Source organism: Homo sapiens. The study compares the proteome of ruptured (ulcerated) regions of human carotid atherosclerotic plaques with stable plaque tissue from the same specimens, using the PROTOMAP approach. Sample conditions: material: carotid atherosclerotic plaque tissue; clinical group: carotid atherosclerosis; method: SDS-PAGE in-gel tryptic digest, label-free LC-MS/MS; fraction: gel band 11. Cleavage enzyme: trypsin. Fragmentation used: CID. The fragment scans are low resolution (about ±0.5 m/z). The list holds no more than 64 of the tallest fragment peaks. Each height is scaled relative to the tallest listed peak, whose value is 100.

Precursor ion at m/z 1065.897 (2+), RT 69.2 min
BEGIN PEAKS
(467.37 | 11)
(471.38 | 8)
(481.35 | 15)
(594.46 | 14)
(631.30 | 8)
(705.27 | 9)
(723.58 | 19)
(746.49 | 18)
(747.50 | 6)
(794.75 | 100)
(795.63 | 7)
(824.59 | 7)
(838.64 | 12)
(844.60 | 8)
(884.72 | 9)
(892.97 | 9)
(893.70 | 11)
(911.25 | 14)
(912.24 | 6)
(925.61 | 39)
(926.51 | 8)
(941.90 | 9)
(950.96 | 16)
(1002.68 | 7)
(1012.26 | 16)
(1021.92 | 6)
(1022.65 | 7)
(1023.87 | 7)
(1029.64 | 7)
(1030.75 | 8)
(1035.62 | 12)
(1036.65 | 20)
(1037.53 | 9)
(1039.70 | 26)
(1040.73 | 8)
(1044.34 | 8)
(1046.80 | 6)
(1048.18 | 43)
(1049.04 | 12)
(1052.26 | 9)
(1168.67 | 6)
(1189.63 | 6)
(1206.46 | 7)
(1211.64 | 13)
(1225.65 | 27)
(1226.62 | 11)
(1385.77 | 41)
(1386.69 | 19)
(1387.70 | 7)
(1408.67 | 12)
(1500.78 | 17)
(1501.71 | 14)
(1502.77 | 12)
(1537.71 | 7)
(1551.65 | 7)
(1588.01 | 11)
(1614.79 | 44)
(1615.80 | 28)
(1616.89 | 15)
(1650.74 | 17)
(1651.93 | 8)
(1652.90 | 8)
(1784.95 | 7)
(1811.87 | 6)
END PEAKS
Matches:
  AC(cam)DGINDC(cam)GDQSDELC(cam)C(pam)K | likely
Observed mass: 2129.779 Da
Fragment ions: y3+ at 481.35; y4+ at 594.46; y5+ at 723.58; y6+ at 838.64; y7+ at 925.61; y9+ at 1168.67; y10+ at 1225.65; y11+ at 1385.77; y12+ at 1500.78; y13+ at 1614.79; y15+ at 1784.95; y15++ at 892.97; y17++ at 1030.75; b6+ at 631.30; b7+ at 746.49; b11+ at 1206.46; b13+ at 1408.67; b14+ at 1537.71; b15+ at 1650.74; y8-H2O+ at 1035.62; y8-NH3+ at 1036.65; b11-NH3+ at 1189.63; b7+ 13C at 747.50; y7+ 13C at 926.51; y8-NH3+ 13C at 1037.53; y10+ 13C at 1226.62; y11+ 13C at 1386.69; y12+ 13C at 1501.71; y13+ 13C at 1615.80; b15+ 13C at 1651.93